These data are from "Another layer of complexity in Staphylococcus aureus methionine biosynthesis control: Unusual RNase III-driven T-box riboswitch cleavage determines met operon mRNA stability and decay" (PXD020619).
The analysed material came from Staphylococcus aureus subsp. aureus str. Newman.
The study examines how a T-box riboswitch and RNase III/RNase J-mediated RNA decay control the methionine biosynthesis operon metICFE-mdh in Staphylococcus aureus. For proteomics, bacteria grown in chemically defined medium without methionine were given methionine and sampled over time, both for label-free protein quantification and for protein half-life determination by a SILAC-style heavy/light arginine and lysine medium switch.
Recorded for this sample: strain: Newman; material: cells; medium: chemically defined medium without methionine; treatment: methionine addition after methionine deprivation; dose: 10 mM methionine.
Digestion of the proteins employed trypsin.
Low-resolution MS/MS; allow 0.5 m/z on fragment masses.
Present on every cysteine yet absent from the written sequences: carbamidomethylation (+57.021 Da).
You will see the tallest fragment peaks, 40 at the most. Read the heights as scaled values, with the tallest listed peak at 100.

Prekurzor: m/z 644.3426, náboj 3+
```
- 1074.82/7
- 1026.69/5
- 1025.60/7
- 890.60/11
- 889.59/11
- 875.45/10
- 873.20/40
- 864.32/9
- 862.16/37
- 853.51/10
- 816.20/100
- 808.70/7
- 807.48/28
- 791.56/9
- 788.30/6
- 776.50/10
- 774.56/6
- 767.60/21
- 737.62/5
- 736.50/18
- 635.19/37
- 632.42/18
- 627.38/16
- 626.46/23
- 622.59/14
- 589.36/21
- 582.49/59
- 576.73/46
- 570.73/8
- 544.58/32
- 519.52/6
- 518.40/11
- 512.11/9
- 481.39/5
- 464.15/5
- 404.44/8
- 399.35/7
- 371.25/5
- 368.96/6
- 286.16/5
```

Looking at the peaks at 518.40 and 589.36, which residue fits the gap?
Measured gap 70.96 versus residue mass 71.04: a match to alanine (A).

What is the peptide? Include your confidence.
SVNPPKDTWVAFATNKR
Estimated confidence: very high

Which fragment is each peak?
368.96: y6^2, 399.35: y3-H2O, 404.44: y7^2, 512.11: y13^3, 518.40: y4, 544.58: y14^3, 582.49: y15^3, 589.36: y5, 736.50: y6, 737.62: y6 13C, 767.60: y13^2, 807.48: y7, 816.20: y14^2, 873.20: y15^2, 889.59: y8-NH3, 1025.60: b9, 1026.69: b9 13C

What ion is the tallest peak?
It is y14^2 at m/z 816.20: the last 14 residues (PPKDTWVAFATNKR), charge 2+.